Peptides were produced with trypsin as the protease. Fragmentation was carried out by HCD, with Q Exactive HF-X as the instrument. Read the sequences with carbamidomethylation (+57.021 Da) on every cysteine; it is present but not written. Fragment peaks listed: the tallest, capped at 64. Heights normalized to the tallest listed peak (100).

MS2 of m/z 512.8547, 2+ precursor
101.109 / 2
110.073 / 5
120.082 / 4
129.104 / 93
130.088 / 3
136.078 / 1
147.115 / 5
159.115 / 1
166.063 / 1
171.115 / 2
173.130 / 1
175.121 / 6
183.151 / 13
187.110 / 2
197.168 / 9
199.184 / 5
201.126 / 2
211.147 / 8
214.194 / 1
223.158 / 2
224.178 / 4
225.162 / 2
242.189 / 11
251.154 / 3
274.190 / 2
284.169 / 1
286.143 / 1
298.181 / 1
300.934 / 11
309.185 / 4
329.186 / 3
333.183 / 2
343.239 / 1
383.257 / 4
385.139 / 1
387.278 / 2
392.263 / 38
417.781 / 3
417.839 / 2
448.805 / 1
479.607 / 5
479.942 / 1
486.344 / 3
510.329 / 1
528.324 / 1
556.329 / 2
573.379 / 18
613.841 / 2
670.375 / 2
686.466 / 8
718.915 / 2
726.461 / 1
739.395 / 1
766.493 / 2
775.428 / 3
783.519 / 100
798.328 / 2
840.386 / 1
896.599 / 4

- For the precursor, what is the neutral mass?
  Evaluating 2 × (m/z − 1.00728) gives 1023.695 Da.

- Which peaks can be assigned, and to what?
  101.11 (a1) | 159.12 (SV-CO internal) | 173.13 (LS-CO internal) | 175.12 (y1) | 183.15 (IP-CO internal) | 187.11 (SV internal) | 201.13 (LS internal) | 211.15 (IP internal) | 214.19 (a2) | 224.18 (b2-H2O) | 225.16 (b2-NH3) | 242.19 (b2) | 274.19 (y2) | 298.18 (PLS internal) | 383.26 (y7-H2O^2+) | 387.28 (y3) | 392.26 (y7^2+) | 448.81 (y8^2+) | 486.34 (y4) | 573.38 (y5) | 686.47 (y6) | 766.49 (y7-NH3) | 783.52 (y7) | 896.60 (y8)

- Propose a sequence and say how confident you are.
  KIPLSVLVR
Confidence in the match: 99%

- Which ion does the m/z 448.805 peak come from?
  The peak at m/z 448.805 belongs to y8^2+, i.e. the last 8 residues (IPLSVLVR), charge 2+.

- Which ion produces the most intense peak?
  The signal at m/z 783.519 is annotated y7: the last 7 residues (PLSVLVR), charge 1+.

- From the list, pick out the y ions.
  y1, y2, y3, y4, y5, y6, y7 and y8.